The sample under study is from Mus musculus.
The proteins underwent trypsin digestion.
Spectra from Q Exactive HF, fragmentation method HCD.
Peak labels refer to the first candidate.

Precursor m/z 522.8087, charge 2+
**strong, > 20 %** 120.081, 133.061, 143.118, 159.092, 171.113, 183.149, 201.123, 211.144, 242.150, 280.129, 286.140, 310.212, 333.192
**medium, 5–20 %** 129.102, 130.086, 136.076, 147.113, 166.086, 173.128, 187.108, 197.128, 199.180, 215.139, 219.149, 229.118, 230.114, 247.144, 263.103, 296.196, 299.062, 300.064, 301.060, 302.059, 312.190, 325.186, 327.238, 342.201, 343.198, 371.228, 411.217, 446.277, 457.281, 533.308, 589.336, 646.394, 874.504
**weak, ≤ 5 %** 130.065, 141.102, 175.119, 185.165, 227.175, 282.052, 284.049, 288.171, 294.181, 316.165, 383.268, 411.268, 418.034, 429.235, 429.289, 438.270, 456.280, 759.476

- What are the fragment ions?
  147.113 is y(1)+ | 333.192 is y(2)+ | 446.277 is y(3)+ | 533.308 is y(4)+ | 646.394 is y(5)+ | 759.476 is y(6)+ | 874.504 is y(7)+ | 171.113 is b(2)+ | 286.140 is b(3)+ | 129.102 is y(1)-H2O+ | 130.086 is y(1)-NH3+ | 316.165 is y(2)-NH3+ | 143.118 is a(2)+ | 342.201 is int. LDL | 429.235 is int. DLIS | 159.092 is W immonium

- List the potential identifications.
  GLDLISIWK
Match confidence: 99%

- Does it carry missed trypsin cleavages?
  None.

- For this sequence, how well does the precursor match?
  The error is +1.3 ppm relative to the theoretical m/z of 522.8080.

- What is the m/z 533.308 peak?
  The peak at m/z 533.308 is the ion y(4)+, which here means the last 4 residues (SIWK), charge 1+.

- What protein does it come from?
  Alkaline phosphatase, tissue-nonspecific isozyme (Alpl, P09242), residues 249 to 257 (other genes whose proteins hold it: 1).